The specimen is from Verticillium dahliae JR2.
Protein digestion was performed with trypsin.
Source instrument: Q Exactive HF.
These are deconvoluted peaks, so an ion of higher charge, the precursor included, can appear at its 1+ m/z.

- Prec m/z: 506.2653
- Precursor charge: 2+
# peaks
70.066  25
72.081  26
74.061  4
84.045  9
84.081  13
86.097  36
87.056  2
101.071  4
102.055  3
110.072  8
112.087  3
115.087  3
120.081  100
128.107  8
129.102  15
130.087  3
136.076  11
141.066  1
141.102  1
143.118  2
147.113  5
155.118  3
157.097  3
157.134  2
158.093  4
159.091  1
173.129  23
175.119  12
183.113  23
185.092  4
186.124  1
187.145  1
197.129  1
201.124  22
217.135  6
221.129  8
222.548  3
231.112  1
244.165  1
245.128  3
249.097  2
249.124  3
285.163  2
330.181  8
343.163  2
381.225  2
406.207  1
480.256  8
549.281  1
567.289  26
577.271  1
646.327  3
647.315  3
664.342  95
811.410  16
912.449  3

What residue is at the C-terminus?
Arginine, symbol R.

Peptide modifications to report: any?
Modifications to report: none.

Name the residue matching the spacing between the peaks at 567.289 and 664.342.
The two peaks differ by 97.053; this matches proline (P), residue mass 97.053.

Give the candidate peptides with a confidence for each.
VTFPSGTFR (secure)

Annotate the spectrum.
175.119 [y1], 480.256 [y4], 567.289 [y5], 664.342 [y6], 811.410 [y7], 406.207 [y7 2+], 201.124 [b2], 158.093 [y1-NH3], 549.281 [y5-H2O], 646.327 [y6-H2O], 647.315 [y6-NH3], 183.113 [b2-H2O], 330.181 [b3-H2O], 173.129 [a2], 157.097 [int. PS-CO], 185.092 [int. PS], 217.135 [int. FP-CO], 221.129 [int. TF-CO], 231.112 [int. TF-H2O], 245.128 [int. FP], 249.124 [int. TF], 343.163 [int. PSGT], 70.066 [immonium P], 72.081 [immonium V], 74.061 [immonium T], 112.087 [immonium R-NH3], 120.081 [immonium F]

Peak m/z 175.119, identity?
The ion y1 gives the peak at m/z 175.119; it corresponds to the last residue (R), charge 1+.

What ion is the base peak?
That peak, m/z 120.081, is immonium F: the immonium ion of phenylalanine.

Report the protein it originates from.
Subtilisin-like serine protease (Q6QUX6), residues 664 to 672; the same sequence is also encoded elsewhere (other genes: 2).

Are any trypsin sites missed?
None present.